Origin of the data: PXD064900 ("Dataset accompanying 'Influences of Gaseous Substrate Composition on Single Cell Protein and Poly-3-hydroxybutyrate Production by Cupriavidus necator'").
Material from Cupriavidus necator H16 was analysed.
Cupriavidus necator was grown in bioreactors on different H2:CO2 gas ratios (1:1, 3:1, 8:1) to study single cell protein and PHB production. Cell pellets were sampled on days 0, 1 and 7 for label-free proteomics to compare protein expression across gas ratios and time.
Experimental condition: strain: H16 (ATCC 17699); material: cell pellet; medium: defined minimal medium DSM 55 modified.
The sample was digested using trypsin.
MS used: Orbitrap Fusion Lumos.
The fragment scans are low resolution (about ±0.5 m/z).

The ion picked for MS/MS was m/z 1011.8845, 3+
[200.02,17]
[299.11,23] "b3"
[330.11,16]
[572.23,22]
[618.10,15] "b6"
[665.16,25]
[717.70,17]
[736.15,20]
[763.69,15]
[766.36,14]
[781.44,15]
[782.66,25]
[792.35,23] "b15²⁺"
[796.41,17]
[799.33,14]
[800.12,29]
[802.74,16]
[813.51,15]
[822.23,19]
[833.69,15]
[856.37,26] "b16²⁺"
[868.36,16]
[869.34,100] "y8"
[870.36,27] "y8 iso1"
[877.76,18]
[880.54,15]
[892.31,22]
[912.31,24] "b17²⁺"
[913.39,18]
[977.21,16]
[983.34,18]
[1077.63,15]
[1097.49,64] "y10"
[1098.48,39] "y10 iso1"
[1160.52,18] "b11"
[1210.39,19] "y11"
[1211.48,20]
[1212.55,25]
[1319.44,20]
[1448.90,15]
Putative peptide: IANGDM[+15.9949]LGKDQ[+0.9840]PVILQLLDLPQAQQAVK - 45%; or IAN[+0.9840]GDM[+15.9949]LGKDQPVILQLLDLPQAQQAVK - 15%; or IANGDM[+15.9949]LGKDQPVILQLLDLPQAQQAVK with an M+1 precursor - 15%